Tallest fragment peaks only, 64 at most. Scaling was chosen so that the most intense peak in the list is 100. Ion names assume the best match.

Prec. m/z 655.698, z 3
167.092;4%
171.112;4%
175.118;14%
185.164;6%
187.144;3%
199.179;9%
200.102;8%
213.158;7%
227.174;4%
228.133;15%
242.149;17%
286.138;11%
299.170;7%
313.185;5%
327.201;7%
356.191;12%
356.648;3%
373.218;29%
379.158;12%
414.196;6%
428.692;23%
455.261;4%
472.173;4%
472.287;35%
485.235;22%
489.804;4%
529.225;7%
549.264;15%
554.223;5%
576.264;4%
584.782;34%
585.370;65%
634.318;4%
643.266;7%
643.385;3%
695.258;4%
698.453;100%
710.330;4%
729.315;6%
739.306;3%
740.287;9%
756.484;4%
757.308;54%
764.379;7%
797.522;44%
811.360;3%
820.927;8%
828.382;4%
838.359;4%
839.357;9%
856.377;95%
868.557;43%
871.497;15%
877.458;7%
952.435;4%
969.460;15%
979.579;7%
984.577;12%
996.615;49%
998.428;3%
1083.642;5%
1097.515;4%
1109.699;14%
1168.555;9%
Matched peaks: 175.118 y1, 373.218 y3, 472.287 y4, 585.370 y5, 698.453 y6, 797.522 y7, 868.557 y8, 996.615 y9, 1109.699 y10, 286.138 b2, 414.196 b3, 529.225 b4, 643.266 b5, 757.308 b6, 856.377 b7, 969.460 b8, 1097.515 b9, 1168.555 b10, 356.191 y3-NH3, 455.261 y4-NH3, 228.133 y4-NH3++, 489.804 y9-H2O++, 740.287 b6-NH3, 838.359 b7-H2O, 839.357 b7-NH3, 952.435 b8-NH3, 729.315 a6, 828.382 a7, 171.112 AV internal, 185.164 VI-CO internal, 199.179 II-CO internal, 200.102 QA internal, 213.158 VI internal, 227.174 II internal, 242.149 IQ internal, 299.170 QAV internal, 313.185 IQA internal, 327.201 NVI internal
Peptide: ID[+57.0215]QDNNVIQAVIIVPTR [0.45]; else [+57.0215]-IDQDNNVIQAVIIVPTR [0.05]
These differ only in where the modification sits.
Neutral mass: 1964.072 Da

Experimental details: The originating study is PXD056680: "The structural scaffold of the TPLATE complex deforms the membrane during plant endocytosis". Organism(s): Arabidopsis thaliana. Proteins were subjected to digestion with trypsin.